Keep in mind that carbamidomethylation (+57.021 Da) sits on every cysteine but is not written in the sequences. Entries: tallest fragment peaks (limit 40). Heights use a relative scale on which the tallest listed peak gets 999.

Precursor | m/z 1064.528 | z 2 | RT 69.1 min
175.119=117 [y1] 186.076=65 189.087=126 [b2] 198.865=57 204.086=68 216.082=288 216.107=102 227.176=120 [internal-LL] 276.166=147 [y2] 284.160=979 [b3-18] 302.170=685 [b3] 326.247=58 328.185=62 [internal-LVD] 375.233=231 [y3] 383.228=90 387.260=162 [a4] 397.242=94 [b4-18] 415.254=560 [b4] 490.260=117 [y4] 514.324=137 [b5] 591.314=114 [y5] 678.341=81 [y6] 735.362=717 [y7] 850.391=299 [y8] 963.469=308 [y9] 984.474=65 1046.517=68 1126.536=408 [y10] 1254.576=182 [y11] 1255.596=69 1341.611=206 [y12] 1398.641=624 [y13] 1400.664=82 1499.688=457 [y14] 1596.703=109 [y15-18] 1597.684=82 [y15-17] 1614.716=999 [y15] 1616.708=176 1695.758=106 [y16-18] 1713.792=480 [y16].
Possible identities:
1. STLLVDTGSQYLDGSTDVTR | high
Molecular formula: C89H146N24O36 | Backbone bonds with an ion: 18 of 19 | Termini: one end was not made by the enzyme

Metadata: Digestion: trypsin. The fragmentation method was HCD, and the measurements were made on Q Exactive HF-X.